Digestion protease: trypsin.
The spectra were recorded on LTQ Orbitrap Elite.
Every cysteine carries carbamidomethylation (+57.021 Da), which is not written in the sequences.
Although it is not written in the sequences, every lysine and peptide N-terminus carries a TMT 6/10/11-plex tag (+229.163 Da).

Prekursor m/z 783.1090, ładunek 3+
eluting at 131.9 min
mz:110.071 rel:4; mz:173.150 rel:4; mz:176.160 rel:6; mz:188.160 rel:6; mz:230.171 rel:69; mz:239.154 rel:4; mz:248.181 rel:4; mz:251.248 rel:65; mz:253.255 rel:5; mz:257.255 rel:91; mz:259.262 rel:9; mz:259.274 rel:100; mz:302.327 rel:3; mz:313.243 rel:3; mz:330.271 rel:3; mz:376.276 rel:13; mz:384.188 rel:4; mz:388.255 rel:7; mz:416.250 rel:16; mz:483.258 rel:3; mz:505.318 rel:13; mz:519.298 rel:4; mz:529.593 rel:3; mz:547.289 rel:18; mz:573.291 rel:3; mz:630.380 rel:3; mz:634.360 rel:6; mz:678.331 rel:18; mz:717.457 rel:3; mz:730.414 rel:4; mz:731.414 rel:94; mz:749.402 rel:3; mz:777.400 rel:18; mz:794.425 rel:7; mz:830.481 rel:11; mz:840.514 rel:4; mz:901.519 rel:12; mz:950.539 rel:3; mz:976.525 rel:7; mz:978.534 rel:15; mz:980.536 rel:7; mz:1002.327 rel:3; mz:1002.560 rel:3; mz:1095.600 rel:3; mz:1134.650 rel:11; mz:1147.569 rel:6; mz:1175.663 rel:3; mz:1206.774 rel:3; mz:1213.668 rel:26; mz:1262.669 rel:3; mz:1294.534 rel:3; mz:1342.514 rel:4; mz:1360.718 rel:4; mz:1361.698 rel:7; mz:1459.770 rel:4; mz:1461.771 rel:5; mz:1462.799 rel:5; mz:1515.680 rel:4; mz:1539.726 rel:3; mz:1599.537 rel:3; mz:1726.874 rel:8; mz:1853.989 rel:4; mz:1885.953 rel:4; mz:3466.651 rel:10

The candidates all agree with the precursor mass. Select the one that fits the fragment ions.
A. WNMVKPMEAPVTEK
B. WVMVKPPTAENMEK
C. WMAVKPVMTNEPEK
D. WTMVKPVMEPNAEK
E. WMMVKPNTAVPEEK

E, i.e. WMMVKPNTAVPEEK.

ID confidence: near certain
Fragment annotation: y1 = 376.276, y2 = 505.318, y3 = 634.360, y4 = 731.414, y5 = 830.481, y6 = 901.519, y7 = 1002.560, y9 = 1213.668, b1 = 416.250, b2 = 547.289, b3 = 678.331, b4 = 777.400, b5 = 1134.650, a1 = 388.255, a2 = 519.298, a4 = 749.402, internal PNTA = 384.188, internal PNTAV = 483.258, intact tag = 230.171